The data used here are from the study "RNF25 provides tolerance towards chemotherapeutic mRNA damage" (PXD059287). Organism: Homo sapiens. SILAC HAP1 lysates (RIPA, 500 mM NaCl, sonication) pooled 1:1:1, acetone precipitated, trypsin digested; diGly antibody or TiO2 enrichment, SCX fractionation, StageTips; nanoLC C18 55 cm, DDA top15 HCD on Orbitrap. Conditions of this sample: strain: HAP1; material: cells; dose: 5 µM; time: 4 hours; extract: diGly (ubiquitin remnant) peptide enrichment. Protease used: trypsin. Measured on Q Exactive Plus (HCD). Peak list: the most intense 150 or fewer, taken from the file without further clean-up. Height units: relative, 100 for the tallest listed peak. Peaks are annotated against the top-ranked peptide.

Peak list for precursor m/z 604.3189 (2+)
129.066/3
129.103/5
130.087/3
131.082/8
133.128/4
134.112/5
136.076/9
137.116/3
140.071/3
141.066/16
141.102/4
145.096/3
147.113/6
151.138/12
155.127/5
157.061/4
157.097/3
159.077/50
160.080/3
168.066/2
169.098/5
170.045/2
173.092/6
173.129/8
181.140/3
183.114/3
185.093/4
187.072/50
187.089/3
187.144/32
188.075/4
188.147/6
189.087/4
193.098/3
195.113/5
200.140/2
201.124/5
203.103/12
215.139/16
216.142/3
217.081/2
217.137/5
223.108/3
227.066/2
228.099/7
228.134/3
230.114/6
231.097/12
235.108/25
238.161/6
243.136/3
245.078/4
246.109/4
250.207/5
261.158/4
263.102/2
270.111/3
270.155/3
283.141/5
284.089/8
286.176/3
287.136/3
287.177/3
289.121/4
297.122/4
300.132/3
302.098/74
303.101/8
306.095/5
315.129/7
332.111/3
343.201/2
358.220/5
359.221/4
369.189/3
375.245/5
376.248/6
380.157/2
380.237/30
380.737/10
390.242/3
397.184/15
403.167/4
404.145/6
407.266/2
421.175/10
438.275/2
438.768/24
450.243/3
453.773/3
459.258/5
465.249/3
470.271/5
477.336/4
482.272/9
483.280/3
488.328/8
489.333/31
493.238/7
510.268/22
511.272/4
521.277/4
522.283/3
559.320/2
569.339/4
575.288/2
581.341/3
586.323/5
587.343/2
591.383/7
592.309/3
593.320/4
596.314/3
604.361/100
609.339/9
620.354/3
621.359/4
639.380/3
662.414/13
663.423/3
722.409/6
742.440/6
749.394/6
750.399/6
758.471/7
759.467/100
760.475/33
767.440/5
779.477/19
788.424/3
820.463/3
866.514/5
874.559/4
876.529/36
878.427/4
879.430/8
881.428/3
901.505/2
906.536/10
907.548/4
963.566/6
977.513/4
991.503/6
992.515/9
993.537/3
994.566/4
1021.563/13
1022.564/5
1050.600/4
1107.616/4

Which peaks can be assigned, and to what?
151.138,y1
250.207,y2
477.336,y4
591.383,y5
662.414,y6
759.467,y7
380.237,y7 2+
906.536,y8
453.773,y8 2+
1021.563,y9
187.072,b2
302.098,b3
133.128,y1-H2O
134.112,y1-NH3
742.440,y7-NH3
284.089,b3-H2O
159.077,a2
283.141,int. PAN
300.132,int. ANN
397.184,int. PANN
510.268,int. PANNI
609.339,int. PANNIV
160.080,a2 isotope
188.075,b2 isotope
303.101,b3 isotope
380.737,y7 2+ isotope
511.272,int. PANNI isotope
663.423,y6 isotope
760.475,y7 isotope
1022.564,y9 isotope

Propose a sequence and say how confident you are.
{"GEDFPANNIVK(+4)": "99%"}